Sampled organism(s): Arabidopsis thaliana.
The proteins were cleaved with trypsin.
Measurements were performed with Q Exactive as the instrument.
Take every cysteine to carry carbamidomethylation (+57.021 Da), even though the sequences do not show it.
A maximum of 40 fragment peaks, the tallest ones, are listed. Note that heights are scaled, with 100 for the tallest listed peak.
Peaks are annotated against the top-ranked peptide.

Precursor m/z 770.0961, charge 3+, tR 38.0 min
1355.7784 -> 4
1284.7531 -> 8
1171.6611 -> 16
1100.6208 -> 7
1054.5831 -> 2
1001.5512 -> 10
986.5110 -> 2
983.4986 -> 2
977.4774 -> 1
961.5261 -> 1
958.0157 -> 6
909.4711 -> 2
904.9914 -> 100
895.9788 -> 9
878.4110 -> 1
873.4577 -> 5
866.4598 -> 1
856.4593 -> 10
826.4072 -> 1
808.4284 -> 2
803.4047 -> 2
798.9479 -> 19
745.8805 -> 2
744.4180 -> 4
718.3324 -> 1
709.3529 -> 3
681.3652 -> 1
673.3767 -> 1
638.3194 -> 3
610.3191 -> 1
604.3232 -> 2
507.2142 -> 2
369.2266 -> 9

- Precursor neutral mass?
  Taking the proton mass 1.00728 off the m/z and then multiplying by 3 gives 2307.266 Da.

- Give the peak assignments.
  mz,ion
673.3767,y6
744.4180,y7 +A
873.4577,y8 +E
1001.5512,y9 +K
1100.6208,y10 +V
1171.6611,y11 +A
1284.7531,y12 +L
1355.7784,y13 +A
798.9479,y16 2+ +GPS
856.4593,y17 2+ +N[Deamidated]
904.9914,y18 2+ +P
961.5261,y19 2+ +I
1054.5831,y21 2+ +VS
866.4598,b9
895.9788,y18-H2O 2+

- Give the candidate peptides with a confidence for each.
  TVVSIPN[Deamidated]GPSALAVKEAAWGLAR (prob. 99%)

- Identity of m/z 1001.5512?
  The ion at m/z 1001.5512 is y9, corresponding to the last 9 residues (KEAAWGLAR), charge 1+.